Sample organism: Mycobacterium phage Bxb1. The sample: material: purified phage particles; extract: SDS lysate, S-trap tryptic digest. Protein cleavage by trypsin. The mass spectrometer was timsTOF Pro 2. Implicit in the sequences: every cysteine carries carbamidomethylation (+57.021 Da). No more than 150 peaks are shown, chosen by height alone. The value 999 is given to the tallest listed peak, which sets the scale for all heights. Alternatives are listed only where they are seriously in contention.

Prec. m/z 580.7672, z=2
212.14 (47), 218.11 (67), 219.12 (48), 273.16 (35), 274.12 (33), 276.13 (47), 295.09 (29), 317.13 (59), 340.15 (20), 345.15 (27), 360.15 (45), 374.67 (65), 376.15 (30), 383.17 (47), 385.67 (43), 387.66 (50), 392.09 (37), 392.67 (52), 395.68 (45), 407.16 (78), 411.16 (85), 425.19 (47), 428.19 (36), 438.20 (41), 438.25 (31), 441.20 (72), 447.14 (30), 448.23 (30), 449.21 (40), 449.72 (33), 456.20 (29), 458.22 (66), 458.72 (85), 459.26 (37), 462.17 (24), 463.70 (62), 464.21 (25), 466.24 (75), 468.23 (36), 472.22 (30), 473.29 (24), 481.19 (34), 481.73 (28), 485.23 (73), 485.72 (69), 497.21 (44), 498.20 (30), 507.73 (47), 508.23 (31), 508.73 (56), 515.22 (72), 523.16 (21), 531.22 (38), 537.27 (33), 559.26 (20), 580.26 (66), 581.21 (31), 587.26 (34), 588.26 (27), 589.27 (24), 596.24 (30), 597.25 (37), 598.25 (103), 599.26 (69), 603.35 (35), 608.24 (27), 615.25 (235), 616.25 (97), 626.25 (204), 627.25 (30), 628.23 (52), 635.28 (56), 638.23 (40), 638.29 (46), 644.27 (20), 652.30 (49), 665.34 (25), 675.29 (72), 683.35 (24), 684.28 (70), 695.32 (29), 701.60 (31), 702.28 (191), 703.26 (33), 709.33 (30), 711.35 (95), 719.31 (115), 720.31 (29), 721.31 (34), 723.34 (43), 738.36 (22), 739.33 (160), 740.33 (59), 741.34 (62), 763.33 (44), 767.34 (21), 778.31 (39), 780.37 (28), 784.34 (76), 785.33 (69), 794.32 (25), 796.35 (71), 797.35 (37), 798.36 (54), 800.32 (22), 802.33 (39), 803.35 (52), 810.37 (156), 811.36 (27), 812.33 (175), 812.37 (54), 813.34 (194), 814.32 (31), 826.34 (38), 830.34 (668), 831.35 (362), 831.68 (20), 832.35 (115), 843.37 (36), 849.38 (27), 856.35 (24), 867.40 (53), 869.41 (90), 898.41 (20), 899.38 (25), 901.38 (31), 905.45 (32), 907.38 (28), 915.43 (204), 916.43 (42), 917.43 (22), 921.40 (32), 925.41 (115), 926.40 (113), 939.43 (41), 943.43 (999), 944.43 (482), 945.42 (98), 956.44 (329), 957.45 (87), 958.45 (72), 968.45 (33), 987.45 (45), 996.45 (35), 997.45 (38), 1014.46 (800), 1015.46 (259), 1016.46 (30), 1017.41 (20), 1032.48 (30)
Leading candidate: GFSADHSQIAQ
Match confidence: 99%
Other contenders: n/a
Modifications: none
Calculated mass: 1159.5258 Da
Precursor mass error: -5.1 ppm
Matched intensity: 54%
Backbone bonds with an ion: 8 of 10
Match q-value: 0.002
Taxon: Mycobacterium phage
Cleavage: one end was not made by the enzyme
Order taken from the database: G1-F2, A4-D5
Identified fragments:
  218.11 y2
  274.12 b3-H2O
  345.15 b4-H2O
  407.16 b8-NH3^2+
  411.16 SADH internal
  463.70 b9-NH3^2+
  466.24 HSQI internal
  472.22 b9^2+
  587.26 a6
  588.26 a6 isotope
  597.25 b6-H2O
  615.25 b6
  616.25 b6 isotope
  665.34 y6-H2O
  683.35 y6
  684.28 b7-H2O
  702.28 b7
  780.37 y7-H2O
  812.33 b8-H2O
  830.34 b8
  831.35 b8 isotope
  832.35 b8 2nd isotope
  869.41 y8
  915.43 a9
  916.43 a9 isotope
  917.43 a9 2nd isotope
  925.41 b9-H2O
  926.40 b9-NH3
  943.43 b9
  944.43 b9 isotope
  956.44 y9
  957.45 y9 isotope
  958.45 y9 2nd isotope
  996.45 b10-H2O
  997.45 b10-H2O isotope
  1014.46 b10
  1015.46 b10 isotope
  1016.46 b10 2nd isotope